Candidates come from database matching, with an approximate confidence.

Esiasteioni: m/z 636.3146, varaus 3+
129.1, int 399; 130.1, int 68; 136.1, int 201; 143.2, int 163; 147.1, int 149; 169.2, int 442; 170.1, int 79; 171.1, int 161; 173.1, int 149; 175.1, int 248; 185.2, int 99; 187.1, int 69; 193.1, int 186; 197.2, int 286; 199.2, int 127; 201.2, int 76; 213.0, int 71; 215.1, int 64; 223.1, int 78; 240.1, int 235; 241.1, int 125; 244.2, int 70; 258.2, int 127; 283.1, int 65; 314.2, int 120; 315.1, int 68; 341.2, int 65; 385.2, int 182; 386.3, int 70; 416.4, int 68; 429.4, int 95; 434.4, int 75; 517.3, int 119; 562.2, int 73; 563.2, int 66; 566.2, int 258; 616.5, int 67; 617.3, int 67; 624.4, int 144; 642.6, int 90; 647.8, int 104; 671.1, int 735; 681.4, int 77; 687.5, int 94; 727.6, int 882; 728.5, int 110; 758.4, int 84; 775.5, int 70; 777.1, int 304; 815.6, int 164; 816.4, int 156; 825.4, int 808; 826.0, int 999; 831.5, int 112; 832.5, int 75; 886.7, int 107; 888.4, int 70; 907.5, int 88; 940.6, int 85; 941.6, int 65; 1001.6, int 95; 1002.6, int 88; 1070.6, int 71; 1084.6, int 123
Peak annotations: 175.1 y1, 566.2 y4, 907.5 y7, 642.6 y10++, 671.1 y11++, 727.6 y12++, 777.1 y13++, 825.4 y14++, 258.2 b2, 624.4 b6, 385.2 y3-H2O, 240.1 b2-H2O, 136.1 imm. Y
Top hit: EQPVLGGYRPEDYVER (99%)
Chemical formula: C84H127N23O28
Theoretical neutral mass: 1905.9221 Da
Precursor error: -0.1 ppm
Bond coverage: 8 of 15
Source protein: Protease 2 (MSMEG_5839, A0R4H9)
Species: Mycolicibacterium smegmatis

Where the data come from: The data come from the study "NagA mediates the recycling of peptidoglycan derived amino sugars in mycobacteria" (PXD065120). Sample from Mycolicibacterium smegmatis. Cells grown in 7H9 to OD600 0.8, lysed by lysozyme, bead-beating and sonication; proteins run briefly on SDS-PAGE, in-gel trypsin digestion; nanoLC on Orbitrap Fusion, HCD, label-free. The sample: material: whole cells; medium: Middlebrook 7H9; time: mid-exponential phase (OD600 0.8); genotype: wild type. Protease used: trypsin. Data were collected on Orbitrap Fusion. Expect fragment mass errors of up to 0.5 m/z.